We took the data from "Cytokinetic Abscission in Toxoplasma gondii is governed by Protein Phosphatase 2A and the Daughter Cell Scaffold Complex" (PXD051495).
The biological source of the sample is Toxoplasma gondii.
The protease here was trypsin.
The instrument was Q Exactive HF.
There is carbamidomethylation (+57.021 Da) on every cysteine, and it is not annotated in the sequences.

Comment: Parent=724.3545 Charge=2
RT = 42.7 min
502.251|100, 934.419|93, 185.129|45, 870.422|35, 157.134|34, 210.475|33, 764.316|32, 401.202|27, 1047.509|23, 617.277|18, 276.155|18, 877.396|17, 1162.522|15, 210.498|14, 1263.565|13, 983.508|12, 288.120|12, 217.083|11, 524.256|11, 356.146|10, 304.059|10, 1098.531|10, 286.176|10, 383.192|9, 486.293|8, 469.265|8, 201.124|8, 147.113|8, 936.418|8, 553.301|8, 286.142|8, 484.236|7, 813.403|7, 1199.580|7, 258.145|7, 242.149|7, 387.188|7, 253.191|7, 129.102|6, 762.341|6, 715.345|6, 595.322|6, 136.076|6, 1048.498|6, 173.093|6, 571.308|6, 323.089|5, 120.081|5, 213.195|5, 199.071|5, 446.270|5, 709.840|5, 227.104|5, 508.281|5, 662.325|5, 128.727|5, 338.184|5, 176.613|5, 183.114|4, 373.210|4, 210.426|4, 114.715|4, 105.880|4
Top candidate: LATDLGIM(ox)DPEEK
Conf.: high, 99%
Could also be: -
Elemental formula: C61H102N14O24S
Calculated mass: 1446.6912 Da
Share of listed intensity explained: 77%
Cleavages seen: 10 of 12
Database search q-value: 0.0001
Protein match: Peroxiredoxin 6, putative (TGME49_309210, S8G3X4)
Taxon: Toxoplasma gondii
Neutral mass: 1446.694 Da
Stretches of unproven order: L1-A2, P10-E11
Peaks accounted for:
502.251 → y4
934.419 → y8
185.129 → b2
870.422 → y8-CH4SO
157.134 → a2
764.316 → y6
401.202 → b4
1047.509 → y9
617.277 → y5
276.155 → y2
877.396 → y7
1162.522 → y10
1263.565 → y11
983.508 → y9-CH4SO
288.120 → internal ATD
217.083 → internal TD
524.256 → y9^2
356.146 → internal PEE
1098.531 → y10-CH4SO
286.176 → b3
383.192 → b4-H2O
147.113 → y1
553.301 → b6-H2O
286.142 → internal DLG
484.236 → y4-H2O
813.403 → y7-CH4SO
1199.580 → y11-CH4SO
258.145 → y2-H2O
387.188 → y3-H2O
129.102 → y1-H2O
715.345 → precursor-H2O^2
173.093 → internal AT
571.308 → b6
199.071 → internal TD-H2O
227.104 → internal PE
373.210 → a4